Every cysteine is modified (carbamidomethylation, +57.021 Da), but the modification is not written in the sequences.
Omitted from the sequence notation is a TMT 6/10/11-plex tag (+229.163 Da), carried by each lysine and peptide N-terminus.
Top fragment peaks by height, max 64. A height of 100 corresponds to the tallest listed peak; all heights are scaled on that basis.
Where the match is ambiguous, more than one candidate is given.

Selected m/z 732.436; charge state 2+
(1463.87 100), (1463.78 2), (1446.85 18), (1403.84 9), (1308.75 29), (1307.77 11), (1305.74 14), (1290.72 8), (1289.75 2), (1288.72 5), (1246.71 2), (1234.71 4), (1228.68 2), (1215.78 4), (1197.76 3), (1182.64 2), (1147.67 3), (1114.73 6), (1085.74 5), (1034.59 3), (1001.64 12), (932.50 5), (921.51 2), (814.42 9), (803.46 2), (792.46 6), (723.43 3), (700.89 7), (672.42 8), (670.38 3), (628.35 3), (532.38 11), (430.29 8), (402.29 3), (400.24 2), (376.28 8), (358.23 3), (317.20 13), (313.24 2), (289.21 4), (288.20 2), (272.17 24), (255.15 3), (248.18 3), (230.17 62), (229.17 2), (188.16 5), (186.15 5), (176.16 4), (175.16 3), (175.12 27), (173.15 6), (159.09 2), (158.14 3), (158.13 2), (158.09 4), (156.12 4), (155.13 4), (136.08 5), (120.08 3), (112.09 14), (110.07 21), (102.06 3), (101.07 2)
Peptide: SLLEMEKR
ID confidence: 99%
Next best: none close
Formula: C58[13C]8H116N14[15N]2O18S | Calculated monoisotopic mass: 1462.8583 Da | Share of listed intensity explained: 51% | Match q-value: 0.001 | Protein: Protein phosphatase 1 regulatory subunit 12A (PPP1R12A, O14974) | Organism: Homo sapiens | Observed mass: 1462.857 Da
Assigned peaks:
  175.12 y1+
  532.38 y2+
  792.46 y4+
  921.51 y5+
  1034.59 y6+
  1147.67 y7+
  317.20 b1+
  430.29 b2+
  672.42 b4+
  803.46 b5+
  932.50 b6+
  1289.75 b7+
  158.09 y1-NH3+
  289.21 a1+
  402.29 a2+
  723.43 parent-H2O++
  1463.87 parent+
  102.06 immonium E
  112.09 immonium R-NH3
  230.17 intact tag

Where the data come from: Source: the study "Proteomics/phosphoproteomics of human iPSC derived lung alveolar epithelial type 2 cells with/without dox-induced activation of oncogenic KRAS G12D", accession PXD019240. Sample source (organism): Homo sapiens. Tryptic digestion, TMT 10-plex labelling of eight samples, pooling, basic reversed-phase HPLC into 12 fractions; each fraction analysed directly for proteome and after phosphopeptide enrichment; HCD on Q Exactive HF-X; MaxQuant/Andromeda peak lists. Recorded for this sample: strain: iPSC line with NKX2-1 GFP and SFTPC tdTomato reporters; material: iPSC-derived alveolar epithelial type 2 cells; genotype: doxycycline-inducible KRAS G12D in AAVS1; extract: whole proteome; tmt mix: doxycycline vs vehicle. Proteolysis was carried out with trypsin. MS/MS acquired on Q Exactive HF-X. Charge deconvolution was applied to those fragments whose charge was readable.